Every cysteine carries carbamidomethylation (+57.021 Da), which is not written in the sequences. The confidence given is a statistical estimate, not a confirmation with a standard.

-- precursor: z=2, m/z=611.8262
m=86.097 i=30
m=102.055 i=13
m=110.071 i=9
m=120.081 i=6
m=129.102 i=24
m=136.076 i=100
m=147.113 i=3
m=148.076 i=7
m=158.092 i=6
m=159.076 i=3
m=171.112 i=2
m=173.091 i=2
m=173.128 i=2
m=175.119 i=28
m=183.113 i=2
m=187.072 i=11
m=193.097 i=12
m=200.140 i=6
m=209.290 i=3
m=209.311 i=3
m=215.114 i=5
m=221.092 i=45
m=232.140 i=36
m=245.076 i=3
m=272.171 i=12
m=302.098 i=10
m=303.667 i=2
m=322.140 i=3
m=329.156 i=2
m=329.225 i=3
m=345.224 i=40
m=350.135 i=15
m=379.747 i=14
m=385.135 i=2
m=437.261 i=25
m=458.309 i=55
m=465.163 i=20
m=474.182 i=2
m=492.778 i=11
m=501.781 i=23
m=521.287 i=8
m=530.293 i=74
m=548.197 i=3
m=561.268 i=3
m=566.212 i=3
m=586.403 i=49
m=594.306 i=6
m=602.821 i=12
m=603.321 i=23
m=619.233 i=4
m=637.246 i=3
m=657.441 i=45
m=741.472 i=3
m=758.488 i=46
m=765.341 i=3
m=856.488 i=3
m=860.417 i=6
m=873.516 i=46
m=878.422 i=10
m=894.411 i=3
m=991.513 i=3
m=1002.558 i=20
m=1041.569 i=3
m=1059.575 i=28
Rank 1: YGEDTAKIIGR
Match confidence: 99%
Chemical formula: C53H87N15O18
Precursor error: +2.0 ppm
Bonds covered: 10 of 10
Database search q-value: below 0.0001
Matched peaks:
imm(L/I)	86.097
imm(E)	102.055
imm(Y)	136.076
y1-NH3+	158.092
int. GE-CO	159.076
int. IG	171.112
int. TA	173.091
y1+	175.119
int. GE	187.072
a2+	193.097
int. AK	200.140
y2-NH3+	215.114
b2+	221.092
y2+	232.140
int. ED	245.076
int. GED	302.098
a3+	322.140
y6++	329.225
y3+	345.224
b3+	350.135
y7++	379.747
y8++	437.261
y4+	458.309
b4+	465.163
y9-H2O++	492.778
y9++	501.781
y10-H2O++	521.287
y10++	530.293
b5-H2O+	548.197
b5+	566.212
y5+	586.403
precursor-H2O++	602.821
b6-H2O+	619.233
b6+	637.246
y6+	657.441
y7+	758.488
b7+	765.341
y8-NH3+	856.488
b8-H2O+	860.417
y8+	873.516
b8+	878.422
b9+	991.513
y9+	1002.558
y10-H2O+	1041.569
y10+	1059.575

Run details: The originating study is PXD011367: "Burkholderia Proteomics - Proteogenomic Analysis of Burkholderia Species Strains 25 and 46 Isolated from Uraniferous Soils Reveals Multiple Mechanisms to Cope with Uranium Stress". The biological material was derived from Burkholderia sp. H5.7(2011). Recorded for this sample: strain: SRS-46; genome: SAMN08567954; material: cells; treatment: uranyl nitrate; dose: 1000 µM uranium; time: 1 day; medium: 4 M medium with 0.04% yeast extract. The protein sample was treated with trypsin for digestion. Analysis was carried out on Q Exactive.